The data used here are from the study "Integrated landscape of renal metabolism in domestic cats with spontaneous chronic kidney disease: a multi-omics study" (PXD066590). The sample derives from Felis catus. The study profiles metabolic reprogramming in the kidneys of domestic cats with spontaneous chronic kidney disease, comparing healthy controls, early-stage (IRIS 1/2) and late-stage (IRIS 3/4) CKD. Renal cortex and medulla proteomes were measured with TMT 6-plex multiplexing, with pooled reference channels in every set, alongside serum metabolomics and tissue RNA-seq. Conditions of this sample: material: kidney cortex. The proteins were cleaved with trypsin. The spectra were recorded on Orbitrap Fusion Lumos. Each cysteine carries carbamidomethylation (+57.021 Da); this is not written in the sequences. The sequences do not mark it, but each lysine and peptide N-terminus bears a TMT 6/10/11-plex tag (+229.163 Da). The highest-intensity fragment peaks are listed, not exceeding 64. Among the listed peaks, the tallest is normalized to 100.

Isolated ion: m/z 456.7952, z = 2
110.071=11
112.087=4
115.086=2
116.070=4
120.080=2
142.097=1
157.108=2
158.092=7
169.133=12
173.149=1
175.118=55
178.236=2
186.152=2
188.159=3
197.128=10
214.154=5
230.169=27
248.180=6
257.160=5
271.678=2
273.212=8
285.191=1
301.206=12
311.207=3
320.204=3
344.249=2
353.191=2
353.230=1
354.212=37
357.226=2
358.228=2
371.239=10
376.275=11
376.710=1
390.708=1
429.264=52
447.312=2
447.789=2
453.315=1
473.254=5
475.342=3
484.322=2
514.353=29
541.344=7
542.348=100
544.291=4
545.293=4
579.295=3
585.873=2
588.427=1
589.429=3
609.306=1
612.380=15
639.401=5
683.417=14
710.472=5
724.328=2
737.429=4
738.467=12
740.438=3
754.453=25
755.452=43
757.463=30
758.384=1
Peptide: AAGLPVR (prob. 75%) / something unlisted (prob. 25%)
Precursor neutral mass: 911.576 Da
Ion assignments: 542.348: b4, 175.118: y1, 429.264: b3, 354.212: y3-NH3, 514.353: a4, 230.169: intact tag, 612.380: y6, 169.133: internal PV-CO, 738.467: b6, 301.206: b1, 371.239: y3, 197.128: internal PV, 273.212: a1, 158.092: y1-NH3, 541.344: y5, 710.472: a6, 257.160: y2-NH3, 639.401: b5, 112.087: imm(R-NH3), 157.108: y1-H2O, 484.322: y4, 344.249: a2, 447.789: p-H2O++, 353.230: y3-H2O